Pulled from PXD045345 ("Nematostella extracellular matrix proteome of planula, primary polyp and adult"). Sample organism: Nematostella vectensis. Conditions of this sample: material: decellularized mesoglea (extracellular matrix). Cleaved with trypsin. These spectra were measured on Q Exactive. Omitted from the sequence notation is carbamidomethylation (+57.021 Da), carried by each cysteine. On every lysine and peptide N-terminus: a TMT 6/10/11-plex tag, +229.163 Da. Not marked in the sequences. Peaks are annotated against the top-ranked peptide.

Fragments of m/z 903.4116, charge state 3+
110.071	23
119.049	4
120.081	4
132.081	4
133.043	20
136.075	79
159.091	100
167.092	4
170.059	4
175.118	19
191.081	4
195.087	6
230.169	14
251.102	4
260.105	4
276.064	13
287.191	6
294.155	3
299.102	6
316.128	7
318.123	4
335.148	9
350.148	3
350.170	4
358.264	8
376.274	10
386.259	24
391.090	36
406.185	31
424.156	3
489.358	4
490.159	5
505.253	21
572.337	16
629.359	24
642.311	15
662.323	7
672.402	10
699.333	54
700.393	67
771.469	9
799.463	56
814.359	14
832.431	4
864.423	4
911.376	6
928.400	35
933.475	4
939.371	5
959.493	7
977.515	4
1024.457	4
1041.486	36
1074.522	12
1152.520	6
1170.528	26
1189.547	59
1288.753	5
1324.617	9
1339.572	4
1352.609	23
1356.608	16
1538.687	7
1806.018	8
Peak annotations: 110.071 is imm. H, 133.043 is imm. C(cam), 136.075 is imm. Y, 159.091 is imm. W, 167.092 is internal-GH-CO, 175.118 is y1, 195.087 is internal-GH, 230.169 is tag ion, 260.105 is internal-VC, 276.064 is internal-CD, 287.191 is b1, 294.155 is internal-GHV, 316.128 is internal-WE, 318.123 is y2-NH3, 335.148 is y2, 350.148 is internal-YW, 350.170 is y6^2, 358.264 is a2, 386.259 is b2, 391.090 is internal-CDD, 406.185 is y3, 424.156 is internal-NDGH, 490.159 is internal-VCDD, 505.253 is y4, 572.337 is b3, 629.359 is b4, 642.311 is y5, 672.402 is a5, 699.333 is y6, 700.393 is b5, 771.469 is a6, 799.463 is b6, 814.359 is y7, 911.376 is y8-NH3, 928.400 is y8, 959.493 is b7, 1024.457 is y9-NH3, 1041.486 is y9, 1074.522 is b8, 1152.520 is y10-H2O, 1170.528 is y10, 1189.547 is b9, 1324.617 is a10, 1339.572 is y11-NH3, 1352.609 is b10, 1356.608 is y11, 1538.687 is b11
ID: GVWGAVCDDYWELNDGHVACR
How sure: 99%
PTMs: only the fixed ones | Monoisotopic mass: 2707.2110 Da | Error: +0.7 ppm | Matched intensity: 92% | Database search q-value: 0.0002 | Source protein: Deleted in malignant brain tumors 1 protein-like (NEMVEDRAFT_v1g199744, A7RNK2) | Residues: 46-66 | Residues the ladder does not order: none